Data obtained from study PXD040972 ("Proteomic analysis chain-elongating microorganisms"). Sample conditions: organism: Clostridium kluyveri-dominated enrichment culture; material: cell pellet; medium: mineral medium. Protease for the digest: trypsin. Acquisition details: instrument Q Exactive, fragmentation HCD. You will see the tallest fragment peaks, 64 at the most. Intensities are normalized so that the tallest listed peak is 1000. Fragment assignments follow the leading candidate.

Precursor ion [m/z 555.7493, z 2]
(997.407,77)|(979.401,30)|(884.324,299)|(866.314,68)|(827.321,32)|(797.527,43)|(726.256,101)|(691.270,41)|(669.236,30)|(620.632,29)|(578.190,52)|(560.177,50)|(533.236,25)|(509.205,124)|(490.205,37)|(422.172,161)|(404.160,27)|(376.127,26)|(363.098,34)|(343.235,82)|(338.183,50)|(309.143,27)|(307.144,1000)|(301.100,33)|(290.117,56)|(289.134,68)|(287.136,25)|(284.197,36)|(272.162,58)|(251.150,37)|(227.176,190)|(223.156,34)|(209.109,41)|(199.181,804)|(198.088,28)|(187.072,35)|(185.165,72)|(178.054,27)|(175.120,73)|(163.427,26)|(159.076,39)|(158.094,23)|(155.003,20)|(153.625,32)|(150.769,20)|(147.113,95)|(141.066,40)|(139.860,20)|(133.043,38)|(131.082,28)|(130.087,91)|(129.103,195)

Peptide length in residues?
Number of residues: 10.

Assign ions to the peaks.
147.113,y(1)
307.144,y(2)
422.172,y(3)
509.205,y(4)
669.236,y(5)
726.256,y(6)
884.324,y(8)
997.407,y(9)
227.176,b(2)
284.197,b(3)
129.103,y(1)-H2O
130.087,y(1)-NH3
289.134,y(2)-H2O
290.117,y(2)-NH3
404.160,y(3)-H2O
866.314,y(8)-H2O
979.401,y(9)-H2O
490.205,y(9)-H2O^2
199.181,a(2)
131.082,internal-GT-CO
141.066,internal-GT-H2O
159.076,internal-GT
272.162,internal-LGT
363.098,internal-C(+57.02)SN(+0.98)
376.127,internal-GTGC(+57.02)
133.043,imm(C(cam))

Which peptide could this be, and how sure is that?
ILGTGC(+57.02)SN(+0.98)C(+57.02)K - almost certain, 99%

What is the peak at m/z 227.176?
m/z 227.176 represents b(2), namely the first 2 residues (IL), charge 1+.